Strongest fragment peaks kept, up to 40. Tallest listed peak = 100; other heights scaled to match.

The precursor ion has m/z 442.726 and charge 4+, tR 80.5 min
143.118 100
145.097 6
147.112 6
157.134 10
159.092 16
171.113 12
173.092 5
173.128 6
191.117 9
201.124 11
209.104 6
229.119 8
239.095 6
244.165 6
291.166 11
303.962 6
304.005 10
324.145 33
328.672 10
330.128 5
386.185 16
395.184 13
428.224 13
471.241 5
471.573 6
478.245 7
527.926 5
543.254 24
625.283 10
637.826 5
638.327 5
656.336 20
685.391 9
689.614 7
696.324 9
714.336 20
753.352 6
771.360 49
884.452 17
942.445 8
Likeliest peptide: GIWHAFTALDLDHSGK (prob. 99%)
Calculated mass: 1766.8740 Da
Intensity explained: 76%
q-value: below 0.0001
Ion assignments:
143.118 100 a2
145.097 6 int(TA-CO)
147.112 6 y1
157.134 10 unassigned
159.092 16 imm. W
171.113 12 b2
173.092 5 int(TA)
173.128 6 unassigned
191.117 9 unassigned
201.124 11 int(LD-CO)
209.104 6 int(HA)
229.119 8 int(LD)
239.095 6 unassigned
244.165 6 unassigned
291.166 11 y3
303.962 6 unassigned
304.005 10 unassigned
324.145 33 int(WH)
328.672 10 y6++
330.128 5 unassigned
386.185 16 y7++
395.184 13 int(WHA)
428.224 13 y4
471.241 5 y13+++
471.573 6 y13+++ isotope
478.245 7 y9++
527.926 5 unassigned
543.254 24 y5
625.283 10 unassigned
637.826 5 y12++
638.327 5 y6-H2O
656.336 20 y6
685.391 9 unassigned
689.614 7 unassigned
696.324 9 unassigned
714.336 20 unassigned
753.352 6 y7-H2O
771.360 49 y7
884.452 17 b8
942.445 8 unassigned

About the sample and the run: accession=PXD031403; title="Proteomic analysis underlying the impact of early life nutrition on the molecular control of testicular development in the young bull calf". Sample organism: Bos taurus. Conditions of this sample: material: testes parenchyma. Protein cleavage by trypsin. Peptides were fragmented with HCD and the spectra were recorded on Q Exactive.